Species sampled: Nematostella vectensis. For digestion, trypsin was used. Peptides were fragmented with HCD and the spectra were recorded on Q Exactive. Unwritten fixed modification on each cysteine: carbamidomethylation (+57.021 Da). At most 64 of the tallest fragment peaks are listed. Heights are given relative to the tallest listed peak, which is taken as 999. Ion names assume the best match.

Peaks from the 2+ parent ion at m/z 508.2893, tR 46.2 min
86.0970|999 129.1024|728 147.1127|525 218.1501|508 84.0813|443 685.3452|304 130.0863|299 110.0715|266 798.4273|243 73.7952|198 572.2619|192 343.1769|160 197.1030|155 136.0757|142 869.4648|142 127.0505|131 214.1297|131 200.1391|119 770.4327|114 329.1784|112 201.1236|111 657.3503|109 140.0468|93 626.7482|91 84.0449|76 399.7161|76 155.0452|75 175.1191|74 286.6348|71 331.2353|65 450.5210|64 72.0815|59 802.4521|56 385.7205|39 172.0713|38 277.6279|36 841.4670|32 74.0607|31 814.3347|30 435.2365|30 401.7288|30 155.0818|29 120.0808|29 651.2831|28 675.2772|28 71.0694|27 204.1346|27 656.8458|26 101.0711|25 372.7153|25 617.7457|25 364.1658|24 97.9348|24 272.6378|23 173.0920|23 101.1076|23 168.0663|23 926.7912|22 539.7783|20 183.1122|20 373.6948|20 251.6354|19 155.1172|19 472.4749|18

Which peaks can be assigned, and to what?
y1 147.11, y2 218.15, y3 331.24, y7 802.45, y7 2+ 401.73, b2 214.13, b5 572.26, b5 2+ 286.63, b6 685.35, b6 2+ 343.18, b7 798.43, b7 2+ 399.72, b8 869.46, b8 2+ 435.24, y1-H2O 129.10, y1-NH3 130.09, y2-H2O 200.14, y2-NH3 201.12, b2-NH3 197.10, b5-H2O 2+ 277.63, a6 657.35, a7 770.43, a8 841.47, imm. T 74.06, imm. K-NH3 84.08, imm. L/I 86.10, imm. K 101.11

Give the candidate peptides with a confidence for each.
GRPTCIIAK
Match probability: 0.95

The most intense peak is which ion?
It is imm. L/I at m/z 86.0970: the immonium ion of leucine or isoleucine.

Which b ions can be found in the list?
b2, b5, b6, b7 and b8.